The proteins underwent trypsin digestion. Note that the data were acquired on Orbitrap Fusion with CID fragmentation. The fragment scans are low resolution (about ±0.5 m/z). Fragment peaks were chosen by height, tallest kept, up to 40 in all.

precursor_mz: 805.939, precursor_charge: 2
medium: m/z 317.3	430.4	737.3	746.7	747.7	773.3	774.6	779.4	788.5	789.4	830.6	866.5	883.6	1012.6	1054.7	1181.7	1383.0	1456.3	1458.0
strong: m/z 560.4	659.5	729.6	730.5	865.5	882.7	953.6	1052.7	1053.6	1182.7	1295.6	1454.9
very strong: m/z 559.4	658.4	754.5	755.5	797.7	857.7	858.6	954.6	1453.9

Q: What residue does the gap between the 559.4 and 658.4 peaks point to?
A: Gap 99.0: valine (V), residue mass 99.1.

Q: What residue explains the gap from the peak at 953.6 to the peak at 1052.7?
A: Difference 99.1, in line with valine (V) (residue mass 99.1).

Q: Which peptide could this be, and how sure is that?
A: [+229.1629]-SLEVAQPGPSSGPR
Probability correct: 99%

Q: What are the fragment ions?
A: 754.5 y8, 882.7 y9, 953.6 y10, 1052.7 y11, 1181.7 y12, 317.3 b1, 430.4 b2, 559.4 b3, 658.4 b4, 729.6 b5, 857.7 b6, 954.6 b7, 865.5 y9-NH3, 560.4 b3 iso1, 659.5 b4 iso1, 866.5 y9-NH3 iso1